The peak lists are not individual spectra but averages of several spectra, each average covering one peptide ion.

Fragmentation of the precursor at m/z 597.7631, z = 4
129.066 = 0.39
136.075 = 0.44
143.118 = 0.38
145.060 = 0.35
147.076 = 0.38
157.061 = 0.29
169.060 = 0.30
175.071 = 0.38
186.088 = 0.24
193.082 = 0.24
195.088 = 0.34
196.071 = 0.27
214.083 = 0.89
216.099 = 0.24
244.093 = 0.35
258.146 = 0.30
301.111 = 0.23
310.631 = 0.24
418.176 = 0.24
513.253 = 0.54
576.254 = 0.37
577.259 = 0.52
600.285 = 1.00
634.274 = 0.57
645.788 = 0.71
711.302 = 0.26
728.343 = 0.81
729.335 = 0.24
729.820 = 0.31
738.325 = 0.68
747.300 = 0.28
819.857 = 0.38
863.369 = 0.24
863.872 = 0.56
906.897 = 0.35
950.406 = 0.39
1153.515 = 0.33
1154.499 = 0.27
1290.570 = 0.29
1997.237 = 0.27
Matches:
* GSSSGLSSSYGQHGSGSHQSSGHGR: 90%
Chemical formula: C93H142N36O39
Explained intensity: 73%
Source protein: Hornerin (HRNR, Q86YZ3)
Ions assigned:
136.08: immonium Y
145.06: b2
147.08: int SS-CO
157.06: int SS-H2O
175.07: int SS
186.09: int GQ
195.09: int HG
214.08: b3-H2O
216.10: int QS
258.15: int SGL
301.11: b4-H2O
513.25: y5
576.25: b7
577.26: y12++
600.29: y6
645.79: y13++
728.34: y7
729.34: y7 isotope
729.82: y15-NH3++
738.33: y15++
819.86: y16++
863.37: y17++
906.90: y18++
950.41: y19++
1153.52: y12
1154.50: y12 isotope
1290.57: y13

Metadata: Sample source (organism): Homo sapiens. The fragments were produced by HCD.